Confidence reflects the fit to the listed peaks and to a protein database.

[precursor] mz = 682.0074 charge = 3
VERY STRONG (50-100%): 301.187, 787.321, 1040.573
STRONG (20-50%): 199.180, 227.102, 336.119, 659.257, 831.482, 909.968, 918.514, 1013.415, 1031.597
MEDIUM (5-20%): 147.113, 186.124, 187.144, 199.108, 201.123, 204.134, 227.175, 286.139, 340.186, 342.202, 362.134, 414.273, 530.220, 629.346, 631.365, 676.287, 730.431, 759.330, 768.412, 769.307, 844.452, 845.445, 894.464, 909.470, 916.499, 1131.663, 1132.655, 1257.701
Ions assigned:
147.11	y1
187.14	y3^2
199.11	int PE-28
199.18	int LI-28
201.12	int LS
227.10	int PE
227.18	int LI
340.19	int PEL
530.22	b4
629.35	y11^2
631.37	y5
659.26	b5
730.43	y6
759.33	a6
769.31	b6-18
787.32	b6
831.48	y7
918.51	y8
1013.42	b8
1031.60	y9
1257.70	y11
ID: ERDEEQPELSTVEELIK (prob. 0.99)
Modified residues: none | Chemical formula: C86H142N22O35 | Mass error: -0.2 ppm | Share of listed intensity explained: 57% | Neutral mass: 2043.000 Da | Residues the ladder does not order: E1-E4, P7-E8

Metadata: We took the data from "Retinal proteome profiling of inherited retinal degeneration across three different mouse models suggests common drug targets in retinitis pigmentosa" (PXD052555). Sample origin: Mus musculus. Enzymatic digestion was performed using trypsin. Fragmentation by HCD; spectra measured on Q Exactive.